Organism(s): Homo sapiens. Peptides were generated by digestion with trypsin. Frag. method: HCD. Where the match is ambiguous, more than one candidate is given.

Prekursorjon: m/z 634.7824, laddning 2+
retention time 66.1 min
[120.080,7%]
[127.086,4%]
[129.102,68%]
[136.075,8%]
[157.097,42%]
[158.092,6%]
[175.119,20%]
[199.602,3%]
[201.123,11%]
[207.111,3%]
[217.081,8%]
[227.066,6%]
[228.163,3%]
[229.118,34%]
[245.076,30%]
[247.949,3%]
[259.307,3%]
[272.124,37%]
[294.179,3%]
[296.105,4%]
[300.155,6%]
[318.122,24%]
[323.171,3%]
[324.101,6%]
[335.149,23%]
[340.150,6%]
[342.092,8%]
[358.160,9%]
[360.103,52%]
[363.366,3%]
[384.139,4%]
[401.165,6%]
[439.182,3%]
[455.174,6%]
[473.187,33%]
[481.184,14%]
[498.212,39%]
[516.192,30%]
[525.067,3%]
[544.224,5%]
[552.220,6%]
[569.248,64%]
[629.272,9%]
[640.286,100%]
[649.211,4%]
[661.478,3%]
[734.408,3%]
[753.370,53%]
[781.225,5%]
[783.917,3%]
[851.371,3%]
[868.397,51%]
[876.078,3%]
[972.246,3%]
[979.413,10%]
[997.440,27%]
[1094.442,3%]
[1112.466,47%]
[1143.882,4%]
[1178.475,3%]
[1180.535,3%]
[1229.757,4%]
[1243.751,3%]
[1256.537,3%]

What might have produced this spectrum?
(carb)-LDEDLAAYC(cam)R (very strong, 99%)

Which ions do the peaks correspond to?
a1 129.102 | immonium Y 136.075 | b1 157.097 | y1-NH3 158.092 | y1 175.119 | internal DL-CO 201.123 | internal DE-CO 217.081 | internal DE-H2O 227.066 | internal DL 229.118 | internal DE 245.076 | b2 272.124 | internal YC(cam)-CO 296.105 | internal DLA 300.155 | y2-NH3 318.122 | internal YC(cam) 324.101 | y2 335.149 | internal EDL-H2O 340.150 | internal DED-H2O 342.092 | internal EDL 358.160 | internal DED 360.103 | b3 401.165 | internal DEDL 473.187 | y3-NH3 481.184 | y3 498.212 | b4 516.192 | y4-NH3 552.220 | y4 569.248 | b5 629.272 | y5 640.286 | y6 753.370 | y7-NH3 851.371 | y7 868.397 | y8 997.440 | b9 1094.442 | y9 1112.466

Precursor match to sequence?
Calculation gives m/z 634.7824, hence an error of 0.0 ppm.